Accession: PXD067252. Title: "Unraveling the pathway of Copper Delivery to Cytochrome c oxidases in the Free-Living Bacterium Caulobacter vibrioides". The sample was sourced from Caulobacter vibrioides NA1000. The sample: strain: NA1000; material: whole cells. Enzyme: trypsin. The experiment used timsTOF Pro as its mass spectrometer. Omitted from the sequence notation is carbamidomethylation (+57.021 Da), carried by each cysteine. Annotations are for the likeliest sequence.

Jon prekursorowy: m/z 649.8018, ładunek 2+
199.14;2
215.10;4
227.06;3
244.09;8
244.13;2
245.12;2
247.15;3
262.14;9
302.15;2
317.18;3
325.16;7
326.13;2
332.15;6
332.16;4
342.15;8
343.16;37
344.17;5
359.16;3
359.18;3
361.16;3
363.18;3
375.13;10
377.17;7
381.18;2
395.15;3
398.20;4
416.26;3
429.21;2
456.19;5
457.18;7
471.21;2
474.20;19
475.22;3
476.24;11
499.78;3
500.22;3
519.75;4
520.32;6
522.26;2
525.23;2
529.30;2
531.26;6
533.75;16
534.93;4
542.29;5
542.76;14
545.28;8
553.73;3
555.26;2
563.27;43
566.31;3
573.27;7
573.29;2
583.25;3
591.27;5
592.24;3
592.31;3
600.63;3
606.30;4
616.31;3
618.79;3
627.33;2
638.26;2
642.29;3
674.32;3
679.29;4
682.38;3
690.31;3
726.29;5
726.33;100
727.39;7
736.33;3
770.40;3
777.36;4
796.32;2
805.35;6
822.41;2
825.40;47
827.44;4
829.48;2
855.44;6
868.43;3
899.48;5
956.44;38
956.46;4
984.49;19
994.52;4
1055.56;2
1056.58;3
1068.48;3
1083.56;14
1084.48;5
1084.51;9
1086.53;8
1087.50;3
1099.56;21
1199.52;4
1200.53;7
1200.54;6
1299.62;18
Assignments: 726.33 -> y6+, 825.40 -> y7+, 563.27 -> y5+, 956.44 -> y8+, 343.16 -> b3+, 474.20 -> b4+, 533.75 -> y9-H2O++, 542.76 -> y9++, 476.24 -> y4+, 375.13 -> int. DQM, 262.14 -> y2+, 1084.51 -> y9+, 244.09 -> int. DQ, 457.18 -> b4-NH3+, 325.16 -> b3-H2O+, 573.27 -> b5+, 377.17 -> y3+, 805.35 -> b7-H2O+, 456.19 -> b4-H2O+, 215.10 -> b2+, 1199.52 -> y10+, 736.33 -> b6+, 359.16 -> y3-H2O+, 359.18 -> int. QMV, 245.12 -> y2-NH3+, 244.13 -> y2-H2O+, 326.13 -> b3-NH3+, 555.26 -> b5-H2O+
Candidates, best first:
  VDQMVYSVDDK (0.99)
Modifications: none
Molecular formula: C55H87N13O21S
Monoisotopic mass: 1297.5860 Da
Cleavages seen: 9 of 10
Taxon: Caulobacter vibrioides
Precursor neutral mass: 1297.589 Da
Order taken from the database: D10-K11